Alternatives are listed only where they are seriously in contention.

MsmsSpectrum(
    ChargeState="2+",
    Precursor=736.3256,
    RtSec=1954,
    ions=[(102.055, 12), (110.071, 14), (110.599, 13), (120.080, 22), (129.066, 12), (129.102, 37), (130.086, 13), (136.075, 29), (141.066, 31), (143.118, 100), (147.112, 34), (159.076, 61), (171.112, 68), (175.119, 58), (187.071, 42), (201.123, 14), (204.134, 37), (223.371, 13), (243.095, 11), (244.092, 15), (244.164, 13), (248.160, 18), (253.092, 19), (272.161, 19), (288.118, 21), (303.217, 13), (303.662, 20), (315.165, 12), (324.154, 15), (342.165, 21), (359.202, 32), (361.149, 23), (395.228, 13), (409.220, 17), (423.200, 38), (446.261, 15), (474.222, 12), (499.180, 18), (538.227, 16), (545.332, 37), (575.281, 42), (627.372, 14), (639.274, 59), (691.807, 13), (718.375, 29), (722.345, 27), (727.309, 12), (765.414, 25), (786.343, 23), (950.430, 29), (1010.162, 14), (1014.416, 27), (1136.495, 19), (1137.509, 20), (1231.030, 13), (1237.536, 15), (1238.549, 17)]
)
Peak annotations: 175.119 -> y1, 423.200 -> y3, 538.227 -> y4, 639.274 -> y5, 786.343 -> y6, 171.112 -> b2, 272.161 -> b3, 359.202 -> y3-CH4SO, 722.345 -> y6-CH4SO, 950.430 -> y8-CH4SO, 1136.495 -> y10-CH4SO, 1237.536 -> y11-CH4SO, 691.807 -> y12-H2O++, 143.118 -> a2, 244.164 -> a3, 288.118 -> internal-TGE, 102.055 -> Imm-E, 120.080 -> Imm-F, 1238.549 -> y11-CH4SO iso1
Peptide: AVTGENNFTDTM[Oxidation]R
Estimated confidence: very strong, 99%
Modifications: oxidation on M12 | Calculated monoisotopic mass: 1470.6409 Da | Intensity explained: 42% | Protein's organism: Homo sapiens | Measured neutral mass: 1470.637 Da | Order not shown by the fragments: A1-V2, G4-N7, T11-M12

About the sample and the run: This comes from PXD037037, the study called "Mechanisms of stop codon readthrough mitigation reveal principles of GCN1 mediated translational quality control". The study's record names Caenorhabditis elegans and Homo sapiens. The protein sample was treated with trypsin for digestion. Tandem mass spectra were obtained on Q Exactive HF by means of HCD fragmentation.